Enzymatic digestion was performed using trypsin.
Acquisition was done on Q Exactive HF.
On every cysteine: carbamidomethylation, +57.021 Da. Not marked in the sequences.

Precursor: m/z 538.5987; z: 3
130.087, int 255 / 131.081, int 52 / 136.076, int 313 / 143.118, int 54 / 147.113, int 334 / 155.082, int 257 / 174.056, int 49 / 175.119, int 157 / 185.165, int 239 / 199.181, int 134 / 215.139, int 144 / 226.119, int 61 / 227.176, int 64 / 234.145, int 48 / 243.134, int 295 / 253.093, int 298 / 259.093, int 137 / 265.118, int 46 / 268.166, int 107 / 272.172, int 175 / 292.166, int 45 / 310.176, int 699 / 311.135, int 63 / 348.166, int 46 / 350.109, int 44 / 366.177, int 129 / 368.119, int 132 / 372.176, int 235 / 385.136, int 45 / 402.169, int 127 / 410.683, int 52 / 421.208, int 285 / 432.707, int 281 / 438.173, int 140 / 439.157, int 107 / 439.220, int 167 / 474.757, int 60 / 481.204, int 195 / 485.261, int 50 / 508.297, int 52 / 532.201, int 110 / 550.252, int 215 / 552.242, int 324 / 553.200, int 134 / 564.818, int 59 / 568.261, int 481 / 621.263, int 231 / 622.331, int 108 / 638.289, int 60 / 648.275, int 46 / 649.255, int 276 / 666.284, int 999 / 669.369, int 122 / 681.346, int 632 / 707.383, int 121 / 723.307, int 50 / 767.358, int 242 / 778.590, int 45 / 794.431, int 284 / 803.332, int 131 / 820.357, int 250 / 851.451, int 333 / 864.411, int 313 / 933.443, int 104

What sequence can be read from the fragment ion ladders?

With a charge of 3+, the precursor at m/z 538.5987 amounts to 1612.774 Da as a neutral molecule.

In the y series, reading runs from the C-terminus and begins at water plus a proton (19.018):
y1 147.113: +128.095 = K
y2 310.176: +163.063 = Y
y3 439.220: +129.044 = E
y4 568.261: +129.041 = E
y5 681.346: +113.085 = L/I
y6 794.431: +113.085 = L/I
y7 851.451: +57.020 = G
The gap from the last y ion to the whole peptide (MH+) is 762.33, which corresponds to residues left unassigned

Stepping through the b ions from the N-terminus, beginning from a proton (1.007):
b? 366.177: +365.170 = residues left unassigned
b? 481.204: +115.027 = D
b? 552.242: +71.038 = A
b? 666.284: +114.042 = N
b? 820.357: +154.073 = maybe G + P; order not shown
b? 933.443: +113.086 = L/I

Given the precursor mass, the b ion at 666.284 and the y ion at 851.451 break bonds that are 97.05 apart: P

Reading, N- to C-terminus: {365.170}DANPGLLEEYK (unresolved stretches are given as masses). Each L may be isoleucine.

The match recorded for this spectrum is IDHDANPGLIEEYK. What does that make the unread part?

Gap 365.170 -> IDH (365.170)
Calculated mass 1612.773 Da; observed 1612.774 Da.

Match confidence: almost certain
Identified fragments:
147.113 → y(1)
310.176 → y(2)
439.220 → y(3)
568.261 → y(4)
681.346 → y(5)
794.431 → y(6)
851.451 → y(7)
474.757 → y(8)++
366.177 → b(3)
481.204 → b(4)
552.242 → b(5)
666.284 → b(6)
820.357 → b(8)
410.683 → b(8)++
933.443 → b(9)
130.087 → y(1)-NH3
292.166 → y(2)-H2O
421.208 → y(3)-H2O
550.252 → y(4)-H2O
348.166 → b(3)-H2O
648.275 → b(6)-H2O
649.255 → b(6)-NH3
803.332 → b(8)-NH3
402.169 → b(8)-NH3++
638.289 → a(6)
155.082 → PG internal
199.181 → LI-CO internal
215.139 → IE-CO internal
227.176 → LI internal
243.134 → IE internal
253.093 → DH internal
259.093 → EE internal
268.166 → PGL internal
368.119 → DHD internal
372.176 → IEE internal
438.173 → HDAN internal
439.157 → DHDA internal
485.261 → LIEE internal
136.076 → Y immonium